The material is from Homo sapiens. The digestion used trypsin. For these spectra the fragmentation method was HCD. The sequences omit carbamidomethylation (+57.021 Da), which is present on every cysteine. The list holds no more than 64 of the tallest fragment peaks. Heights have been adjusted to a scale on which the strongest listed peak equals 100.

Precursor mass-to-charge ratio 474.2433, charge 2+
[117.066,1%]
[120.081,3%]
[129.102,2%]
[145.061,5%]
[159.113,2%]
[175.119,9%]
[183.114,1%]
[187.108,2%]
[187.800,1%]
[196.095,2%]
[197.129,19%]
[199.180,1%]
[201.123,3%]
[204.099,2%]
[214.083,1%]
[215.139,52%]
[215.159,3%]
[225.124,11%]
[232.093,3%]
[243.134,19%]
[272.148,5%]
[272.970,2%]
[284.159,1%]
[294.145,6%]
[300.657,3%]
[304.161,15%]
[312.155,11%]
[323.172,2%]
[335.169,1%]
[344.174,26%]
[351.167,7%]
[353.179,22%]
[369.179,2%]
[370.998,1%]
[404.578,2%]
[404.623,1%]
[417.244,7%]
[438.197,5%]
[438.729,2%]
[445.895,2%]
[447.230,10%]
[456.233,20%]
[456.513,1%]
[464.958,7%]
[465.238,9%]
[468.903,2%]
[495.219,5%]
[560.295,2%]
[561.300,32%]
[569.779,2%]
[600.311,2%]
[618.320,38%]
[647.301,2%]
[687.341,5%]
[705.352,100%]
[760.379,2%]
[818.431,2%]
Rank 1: ELSGSGLER (99%)
Precursor error: +0.1 ppm | Bonds covered: 7 of 8 | From protein: Conserved oligomeric Golgi complex subunit 8 (COG8, Q96MW5) | Position in protein: 52-60 | Organism: Homo sapiens | Stretches of unproven order: S5-G6
Matched peaks:
[117.066,1%] "internal SG-CO"
[120.081,3%] "?"
[129.102,2%] "?"
[145.061,5%] "internal SG"
[159.113,2%] "?"
[175.119,9%] "y1"
[183.114,1%] "internal LS-H2O"
[187.108,2%] "?"
[187.800,1%] "?"
[196.095,2%] "?"
[197.129,19%] "?"
[199.180,1%] "?"
[201.123,3%] "internal LS"
[204.099,2%] "?"
[214.083,1%] "internal SGS-H2O"
[215.139,52%] "a2"
[215.159,3%] "?"
[225.124,11%] "b2-H2O"
[232.093,3%] "internal SGS"
[243.134,19%] "b2"
[272.148,5%] "y5-H2O++"
[272.970,2%] "?"
[284.159,1%] "?"
[294.145,6%] "?"
[300.657,3%] "y6-H2O++"
[304.161,15%] "y2"
[312.155,11%] "b3-H2O"
[323.172,2%] "?"
[335.169,1%] "?"
[344.174,26%] "y7-H2O++"
[351.167,7%] "?"
[353.179,22%] "y7++"
[369.179,2%] "b4-H2O"
[370.998,1%] "?"
[404.578,2%] "?"
[404.623,1%] "?"
[417.244,7%] "y3"
[438.197,5%] "?"
[438.729,2%] "?"
[445.895,2%] "?"
[447.230,10%] "?"
[456.233,20%] "?"
[456.513,1%] "?"
[464.958,7%] "?"
[465.238,9%] "prec-H2O++"
[468.903,2%] "?"
[495.219,5%] "?"
[560.295,2%] "?"
[561.300,32%] "y5"
[569.779,2%] "?"
[600.311,2%] "y6-H2O"
[618.320,38%] "y6"
[647.301,2%] "?"
[687.341,5%] "y7-H2O"
[705.352,100%] "y7"
[760.379,2%] "?"
[818.431,2%] "y8"